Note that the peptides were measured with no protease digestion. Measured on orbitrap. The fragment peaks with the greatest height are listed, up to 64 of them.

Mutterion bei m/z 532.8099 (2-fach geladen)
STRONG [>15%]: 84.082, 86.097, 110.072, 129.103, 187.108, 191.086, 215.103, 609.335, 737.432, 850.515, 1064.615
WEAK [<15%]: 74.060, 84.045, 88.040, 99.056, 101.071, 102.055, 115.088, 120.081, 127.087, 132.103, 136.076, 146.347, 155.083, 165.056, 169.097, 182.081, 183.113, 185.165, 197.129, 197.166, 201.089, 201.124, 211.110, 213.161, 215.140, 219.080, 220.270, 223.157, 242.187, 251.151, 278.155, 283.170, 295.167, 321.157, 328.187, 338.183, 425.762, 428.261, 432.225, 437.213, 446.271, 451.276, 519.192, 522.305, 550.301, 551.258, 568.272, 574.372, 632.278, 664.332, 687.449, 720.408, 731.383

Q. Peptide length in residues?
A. Residues: 9.

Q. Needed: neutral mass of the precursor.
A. Computed: 1063.605 Da. Method: (m/z − 1.00728) × 2.

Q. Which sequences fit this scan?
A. DVIKSAIRY
Estimated confidence: firm

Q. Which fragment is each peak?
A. 84.082 (Imm-K-NH3), 86.097 (Imm-L/I), 88.040 (a1), 136.076 (Imm-Y), 182.081 (y1), 185.165 (VI-CO internal), 187.108 (a2), 213.161 (VI internal), 215.103 (b2), 242.187 (IK internal), 321.157 (y2-NH3), 328.187 (b3), 338.183 (y2), 425.762 (y7++), 428.261 (SAIR internal), 522.305 (y4), 609.335 (y5), 720.408 (y6-NH3), 737.432 (y6), 850.515 (y7), 1064.615 (parent)

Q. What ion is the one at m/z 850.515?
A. m/z 850.515 corresponds to y7, i.e. the last 7 residues (IKSAIRY), charge 1+.